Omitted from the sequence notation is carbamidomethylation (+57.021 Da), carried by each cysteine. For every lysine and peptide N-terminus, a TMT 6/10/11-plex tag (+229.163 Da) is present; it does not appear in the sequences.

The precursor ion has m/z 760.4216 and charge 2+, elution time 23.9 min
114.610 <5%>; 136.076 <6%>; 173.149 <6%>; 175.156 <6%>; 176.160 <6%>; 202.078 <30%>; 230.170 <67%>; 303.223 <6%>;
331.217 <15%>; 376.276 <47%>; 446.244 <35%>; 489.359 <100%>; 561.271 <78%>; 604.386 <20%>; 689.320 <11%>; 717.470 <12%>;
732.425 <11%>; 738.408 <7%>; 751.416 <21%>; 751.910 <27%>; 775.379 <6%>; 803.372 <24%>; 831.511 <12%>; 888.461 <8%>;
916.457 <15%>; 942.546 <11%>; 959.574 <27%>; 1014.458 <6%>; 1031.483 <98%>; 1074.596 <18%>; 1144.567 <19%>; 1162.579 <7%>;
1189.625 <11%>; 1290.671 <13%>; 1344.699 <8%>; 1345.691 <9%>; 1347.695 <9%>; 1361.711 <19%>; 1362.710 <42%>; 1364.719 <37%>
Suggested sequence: TDDQNLDIK, firm, 99%
Matched intensity: 75%; Backbone bonds with an ion: 8 of 8; Order not fixed by the main ion series: none
Explained peaks: 376.276: y1; 489.359: y2; 604.386: y3; 717.470: y4; 831.511: y5; 959.574: y6; 1074.596: y7; 1189.625: y8; 331.217: b1; 446.244: b2; 561.271: b3; 803.372: b5; 916.457: b6; 1031.483: b7; 1144.567: b8; 942.546: y6-17; 1014.458: b7-17; 303.223: a1; 775.379: a5; 888.461: a6; 751.416: p-18^2; 751.910: p-17^2; 230.170: cleaved tag

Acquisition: Sample source (organism): Chryseobacterium sp. P567. Proteins were subjected to digestion with trypsin. The instrument was Orbitrap Exploris 480, and the fragmentation method was HCD.